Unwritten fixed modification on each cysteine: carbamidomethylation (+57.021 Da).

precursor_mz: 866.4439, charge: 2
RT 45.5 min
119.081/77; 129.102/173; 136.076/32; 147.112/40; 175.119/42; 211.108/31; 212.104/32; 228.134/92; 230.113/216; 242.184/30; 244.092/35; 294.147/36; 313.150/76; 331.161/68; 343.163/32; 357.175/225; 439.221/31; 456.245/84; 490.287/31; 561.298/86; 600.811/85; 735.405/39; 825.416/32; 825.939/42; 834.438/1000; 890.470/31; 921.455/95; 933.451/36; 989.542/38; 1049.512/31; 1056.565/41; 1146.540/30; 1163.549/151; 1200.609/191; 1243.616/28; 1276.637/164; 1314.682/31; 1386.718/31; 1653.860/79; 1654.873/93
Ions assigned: y1-H2O = 129.102; y1 = 147.112; b2-NH3 = 211.108; b2 = 228.134; internal NEV = 343.163; b3 = 357.175; b4-NH3 = 439.221; b4 = 456.245; y4 = 490.287; y8 = 921.455; y9 = 1049.512; y10 = 1163.549; y11 = 1276.637
Ranked matches:
1) LNEVLNQSQSELTEK (0.99)
Modified residues: none | Error: +2.6 ppm | Backbone bonds with an ion: 8 of 14

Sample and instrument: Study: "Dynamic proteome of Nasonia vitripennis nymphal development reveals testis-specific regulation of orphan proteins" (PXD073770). The sample originates from Nasonia vitripennis. Digest: trypsin. Mass spectrometer used: Q Exactive HF.